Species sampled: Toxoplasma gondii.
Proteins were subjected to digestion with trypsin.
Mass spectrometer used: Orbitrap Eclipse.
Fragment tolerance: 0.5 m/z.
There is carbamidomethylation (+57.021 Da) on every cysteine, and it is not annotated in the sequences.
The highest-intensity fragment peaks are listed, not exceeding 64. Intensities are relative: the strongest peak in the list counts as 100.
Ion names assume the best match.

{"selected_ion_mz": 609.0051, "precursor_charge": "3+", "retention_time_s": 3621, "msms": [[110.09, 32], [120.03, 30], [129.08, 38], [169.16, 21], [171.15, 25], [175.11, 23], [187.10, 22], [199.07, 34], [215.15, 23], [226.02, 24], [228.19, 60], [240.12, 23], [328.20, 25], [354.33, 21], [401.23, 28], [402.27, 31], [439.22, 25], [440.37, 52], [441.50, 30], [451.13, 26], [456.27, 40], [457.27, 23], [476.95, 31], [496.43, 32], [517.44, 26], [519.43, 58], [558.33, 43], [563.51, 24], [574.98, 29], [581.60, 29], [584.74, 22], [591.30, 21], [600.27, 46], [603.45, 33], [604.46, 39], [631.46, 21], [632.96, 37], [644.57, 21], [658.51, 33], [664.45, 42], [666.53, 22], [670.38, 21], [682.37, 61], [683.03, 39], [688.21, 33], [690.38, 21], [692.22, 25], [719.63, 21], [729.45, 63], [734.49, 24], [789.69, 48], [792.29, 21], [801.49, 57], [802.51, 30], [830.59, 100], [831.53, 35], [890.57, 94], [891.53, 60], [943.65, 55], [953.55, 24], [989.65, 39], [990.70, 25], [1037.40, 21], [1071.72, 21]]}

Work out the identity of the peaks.
175.11 y1 +R; 401.23 y3 +LL; 658.51 y5 +EQ; 729.45 y6 +A; 830.59 y7 +T; 943.65 y8 +I; 1071.72 y9 +Q; 670.38 y12++ +APV; 792.29 y14++ +M(ox)P; 558.33 b5; 328.20 b6++ +P; 584.74 b11++; 215.15 a2; 603.45 p-H2O+++; 831.53 y7 M+1

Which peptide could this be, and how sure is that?
NKM(ox)PAPVQITAEQLLR
Confidence in the match: 99%

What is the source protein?
Crooked neck family 1 protein isoform 2, putative (TGME49_269200, S8EY47), residues 35 to 50.